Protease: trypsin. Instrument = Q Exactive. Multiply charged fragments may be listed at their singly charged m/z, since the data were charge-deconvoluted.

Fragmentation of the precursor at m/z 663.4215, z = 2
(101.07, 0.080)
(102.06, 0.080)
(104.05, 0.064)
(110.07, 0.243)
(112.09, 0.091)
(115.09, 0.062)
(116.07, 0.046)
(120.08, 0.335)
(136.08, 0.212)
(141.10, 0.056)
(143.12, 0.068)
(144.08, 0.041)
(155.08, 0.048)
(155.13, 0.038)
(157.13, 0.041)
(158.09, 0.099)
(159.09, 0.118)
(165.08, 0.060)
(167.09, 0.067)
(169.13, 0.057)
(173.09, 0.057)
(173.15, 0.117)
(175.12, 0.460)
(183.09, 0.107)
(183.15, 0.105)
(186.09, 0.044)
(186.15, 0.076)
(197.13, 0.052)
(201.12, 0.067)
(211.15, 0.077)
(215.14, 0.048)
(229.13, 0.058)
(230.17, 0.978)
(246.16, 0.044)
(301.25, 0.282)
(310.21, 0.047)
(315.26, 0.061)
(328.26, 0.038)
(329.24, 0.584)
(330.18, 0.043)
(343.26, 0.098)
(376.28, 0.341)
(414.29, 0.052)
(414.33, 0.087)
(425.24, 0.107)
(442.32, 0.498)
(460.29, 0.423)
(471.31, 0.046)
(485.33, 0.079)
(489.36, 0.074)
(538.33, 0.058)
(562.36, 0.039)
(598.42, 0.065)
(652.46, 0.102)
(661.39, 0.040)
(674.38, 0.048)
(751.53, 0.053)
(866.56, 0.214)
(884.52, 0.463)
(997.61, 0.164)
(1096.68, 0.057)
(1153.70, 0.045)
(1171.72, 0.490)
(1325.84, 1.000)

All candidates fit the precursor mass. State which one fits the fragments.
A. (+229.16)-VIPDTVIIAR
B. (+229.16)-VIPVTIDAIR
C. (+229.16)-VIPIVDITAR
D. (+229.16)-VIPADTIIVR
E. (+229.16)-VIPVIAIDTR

C = (+229.16)-VIPIVDITAR. Looking at matched b and y ions, we get 6 for A, 5 for B, 11 for C, 5 for D and 6 for E.

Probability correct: 0.99
Marked peaks:
immonium R-NH3	112.09
y1-NH3	158.09
y1	175.12
y2-NH3	229.13
whole tag	230.17
y2	246.16
a1	301.25
internal-PIV	310.21
b1	329.24
y3-NH3	330.18
a2	414.33
internal-PIVD	425.24
b2	442.32
y4	460.29
internal-PIVDI	538.33
b4	652.46
y6	674.38
b5	751.53
b6	866.56
y8	884.52
y9	997.61
parent	1325.84